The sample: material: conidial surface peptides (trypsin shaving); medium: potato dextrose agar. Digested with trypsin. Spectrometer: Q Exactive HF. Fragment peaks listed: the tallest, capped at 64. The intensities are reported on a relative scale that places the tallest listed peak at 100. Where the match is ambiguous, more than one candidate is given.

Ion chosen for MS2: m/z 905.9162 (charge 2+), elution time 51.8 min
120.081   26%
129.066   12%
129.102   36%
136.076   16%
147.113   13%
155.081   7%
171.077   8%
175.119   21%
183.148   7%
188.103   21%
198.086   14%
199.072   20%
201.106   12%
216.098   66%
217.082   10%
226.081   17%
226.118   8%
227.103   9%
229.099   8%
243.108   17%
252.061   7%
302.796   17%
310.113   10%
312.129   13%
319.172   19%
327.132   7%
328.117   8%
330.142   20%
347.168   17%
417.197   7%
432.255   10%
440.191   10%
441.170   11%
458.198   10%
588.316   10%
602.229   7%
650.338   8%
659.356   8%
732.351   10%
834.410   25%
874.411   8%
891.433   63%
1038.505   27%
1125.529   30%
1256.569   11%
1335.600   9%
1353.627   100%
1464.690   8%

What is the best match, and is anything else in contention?
- NTNQPMSFGPSSMLGSR [high]

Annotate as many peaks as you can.
120.081 [immonium F], 155.081 [internal-GP], 175.119 [y1], 188.103 [a2], 198.086 [b2-H2O], 199.072 [b2-NH3], 201.106 [internal-PM-CO], 216.098 [b2], 226.118 [internal-QP], 229.099 [internal-PM], 243.108 [internal-NQ], 312.129 [b3-H2O], 319.172 [y3], 330.142 [b3], 432.255 [y4], 440.191 [b4-H2O], 441.170 [b4-NH3], 458.198 [b4], 650.338 [y6], 732.351 [y14-H2O^2], 834.410 [y8], 874.411 [y9-NH3], 891.433 [y9], 1038.505 [y10], 1125.529 [y11], 1256.569 [y12], 1335.600 [y13-H2O], 1353.627 [y13]

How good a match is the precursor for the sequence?
Theoretical m/z = 905.9142, thus error = +2.2 ppm.

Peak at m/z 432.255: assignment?
m/z 432.255: y4, the last 4 residues (LGSR), charge 1+.

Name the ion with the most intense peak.
For m/z 1353.627, the assignment is y13: the last 13 residues (PMSFGPSSMLGSR), charge 1+.

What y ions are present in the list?
y1, y3, y4, y6, y8, y9, y10, y11, y12 and y13.